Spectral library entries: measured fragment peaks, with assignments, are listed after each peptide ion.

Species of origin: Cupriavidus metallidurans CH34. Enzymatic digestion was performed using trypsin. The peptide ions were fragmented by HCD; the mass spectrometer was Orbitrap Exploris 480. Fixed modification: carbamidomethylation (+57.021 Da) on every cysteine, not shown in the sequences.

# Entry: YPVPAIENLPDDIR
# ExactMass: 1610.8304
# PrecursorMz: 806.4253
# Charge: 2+
169.097 [23] <internal PA>
169.133 [11] <internal PV-CO>
175.119 [18] <y1>
185.092 [15] <internal PD-CO>
197.129 [16] <internal PV>
213.086 [27] <internal PD>
226.156 [8]
228.133 [8] <internal NL>
233.128 [40] <a2>
244.166 [23]
261.123 [58] <b2>
270.109 [29]
282.181 [12] <internal PAI>
288.202 [67] <y2>
341.181 [11]
360.192 [11] <b3>
387.161 [11]
403.228 [13] <y3>
405.177 [24]
411.223 [9] <internal PAIE>
443.171 [9]
508.241 [9]
516.213 [10]
615.305 [32] <y5>
626.831 [10] <y11++>
638.346 [8] <internal PAIENL>
651.345 [8]
686.329 [26]
728.385 [8] <y6>
800.371 [13]
840.515 [19]
842.450 [18] <y7>
971.486 [28] <y8>
992.456 [8]
1084.553 [21] <y9>
1085.569 [9]
1155.595 [17] <y10>
1252.651 [100] <y11>
1312.593 [8]
1351.719 [12] <y12>
Estimated confidence: high